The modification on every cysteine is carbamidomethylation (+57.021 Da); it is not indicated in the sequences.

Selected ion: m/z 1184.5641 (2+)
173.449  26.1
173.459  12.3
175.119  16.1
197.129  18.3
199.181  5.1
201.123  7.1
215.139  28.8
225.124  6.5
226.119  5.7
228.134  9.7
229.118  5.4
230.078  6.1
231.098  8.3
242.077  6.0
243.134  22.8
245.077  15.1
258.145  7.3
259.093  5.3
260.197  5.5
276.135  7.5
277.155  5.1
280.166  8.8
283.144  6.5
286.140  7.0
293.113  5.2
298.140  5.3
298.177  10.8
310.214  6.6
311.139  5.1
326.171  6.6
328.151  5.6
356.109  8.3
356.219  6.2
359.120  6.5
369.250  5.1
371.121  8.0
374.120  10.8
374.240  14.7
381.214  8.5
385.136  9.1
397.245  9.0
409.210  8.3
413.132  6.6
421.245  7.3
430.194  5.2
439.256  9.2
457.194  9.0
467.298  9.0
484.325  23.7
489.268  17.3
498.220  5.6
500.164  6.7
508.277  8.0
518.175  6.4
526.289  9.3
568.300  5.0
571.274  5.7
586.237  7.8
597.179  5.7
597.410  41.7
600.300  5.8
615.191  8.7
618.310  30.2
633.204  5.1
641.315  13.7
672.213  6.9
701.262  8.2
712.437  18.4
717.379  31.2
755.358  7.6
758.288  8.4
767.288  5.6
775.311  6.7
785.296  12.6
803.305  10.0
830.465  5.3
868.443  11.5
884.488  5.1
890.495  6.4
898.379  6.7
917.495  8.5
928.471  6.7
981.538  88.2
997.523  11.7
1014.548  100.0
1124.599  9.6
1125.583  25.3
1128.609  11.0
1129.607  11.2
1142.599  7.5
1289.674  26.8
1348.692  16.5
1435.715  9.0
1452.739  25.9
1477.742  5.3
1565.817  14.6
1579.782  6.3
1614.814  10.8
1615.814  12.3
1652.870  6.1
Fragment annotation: b3-H2O 242.077; y2 260.197; internal PSI-H2O 280.166; internal DGL 286.140; internal PSI 298.177; internal DEE-H2O 356.109; internal EDN 359.120; b4-H2O 371.121; internal DEE 374.120; y3 374.240; internal PSIV 397.245; y4 489.268; b5-H2O 500.164; b5 518.175; internal PSIVE 526.289; y5-H2O 600.300; b6-H2O 615.191; y5 618.310; b6 633.204; internal PSIVED 641.315; b7-H2O 672.213; y6 717.379; a8 775.311; b8-H2O 785.296; b8 803.305; y7 830.465; b9-H2O 898.379; y8 917.495; y9-NH3 997.523; y9 1014.548; y10-H2O 1124.599; y10-NH3 1125.583; y10 1142.599; y11 1289.674; y12-NH3 1435.715; y12 1452.739; y13 1565.817
Top candidate: GSDEEDGLLYFQPSIVEDNLK, 99%
Modifications: none; Chemical formula: C104H158N24O39; Mass error: +0.8 ppm; Share of listed intensity explained: 43%; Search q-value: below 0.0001; Precursor neutral mass: 2367.114 Da

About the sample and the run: The material is from Fusobacterium nucleatum subsp. nucleatum ATCC 23726. Sample conditions: strain: ATCC 23726; material: cells; genome: NZ_CP028109.1. Proteolytic enzyme: trypsin. The instrument was Orbitrap Fusion, and the fragmentation method was HCD.